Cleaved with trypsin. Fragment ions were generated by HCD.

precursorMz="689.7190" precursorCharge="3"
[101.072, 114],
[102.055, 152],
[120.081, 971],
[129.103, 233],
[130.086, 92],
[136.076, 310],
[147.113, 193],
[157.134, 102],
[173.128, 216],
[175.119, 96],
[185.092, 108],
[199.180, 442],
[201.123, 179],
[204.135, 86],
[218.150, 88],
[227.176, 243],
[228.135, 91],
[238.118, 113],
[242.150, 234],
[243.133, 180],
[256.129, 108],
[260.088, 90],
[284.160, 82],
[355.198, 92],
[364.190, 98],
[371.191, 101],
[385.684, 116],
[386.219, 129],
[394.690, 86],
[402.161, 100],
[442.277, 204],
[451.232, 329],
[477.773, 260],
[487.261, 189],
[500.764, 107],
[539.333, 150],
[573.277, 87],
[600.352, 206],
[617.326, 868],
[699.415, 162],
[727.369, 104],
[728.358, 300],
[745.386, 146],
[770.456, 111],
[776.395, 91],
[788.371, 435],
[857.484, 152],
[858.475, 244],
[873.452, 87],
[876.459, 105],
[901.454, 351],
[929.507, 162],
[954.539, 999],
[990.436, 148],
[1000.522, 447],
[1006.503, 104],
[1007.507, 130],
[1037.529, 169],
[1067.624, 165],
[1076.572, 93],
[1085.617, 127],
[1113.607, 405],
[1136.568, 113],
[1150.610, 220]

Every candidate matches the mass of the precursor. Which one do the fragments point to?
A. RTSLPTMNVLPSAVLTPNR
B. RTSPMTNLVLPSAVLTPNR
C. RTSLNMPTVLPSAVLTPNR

Answer: B (RTSPMTNLVLPSAVLTPNR).

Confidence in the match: 99%
Ion assignments: 175.12 -> y1, 238.12 -> internal PSA-H2O, 256.13 -> internal PSA, 355.20 -> internal PSAV, 385.68 -> b7-H2O(2+), 386.22 -> y3, 394.69 -> b7(2+), 451.23 -> b8(2+), 477.77 -> y9(2+), 487.26 -> y4, 500.76 -> b9(2+), 573.28 -> b5, 600.35 -> y5, 699.42 -> y6, 770.46 -> y7, 788.37 -> b7, 857.48 -> y8, 901.45 -> b8, 954.54 -> y9, 1000.52 -> b9, 1067.62 -> y10, 1085.62 -> a10, 1113.61 -> b10